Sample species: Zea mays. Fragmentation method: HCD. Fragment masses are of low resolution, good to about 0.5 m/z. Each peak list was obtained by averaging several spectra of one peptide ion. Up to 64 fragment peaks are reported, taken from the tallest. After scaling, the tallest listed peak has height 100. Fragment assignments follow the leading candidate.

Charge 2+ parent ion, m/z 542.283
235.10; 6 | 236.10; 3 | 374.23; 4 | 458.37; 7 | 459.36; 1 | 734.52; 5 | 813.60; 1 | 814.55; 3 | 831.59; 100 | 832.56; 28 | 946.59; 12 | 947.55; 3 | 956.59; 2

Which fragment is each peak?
[(235.10, "b2-H2O"), (458.37, "y4"), (459.36, "y4 M+1"), (734.52, "y6"), (813.60, "y7-H2O"), (814.55, "y7-NH3"), (831.59, "y7"), (832.56, "y7 M+1"), (946.59, "y8"), (947.55, "y8 M+1")]

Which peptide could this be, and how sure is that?
HDPFELAVR (confidence 0.99)

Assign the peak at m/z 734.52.
The ion at m/z 734.52 is y6, corresponding to the last 6 residues (FELAVR), charge 1+.

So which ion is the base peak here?
Peak m/z 831.59 -> y7: the last 7 residues (PFELAVR), charge 1+.

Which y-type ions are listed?
y4, y6, y7 and y8.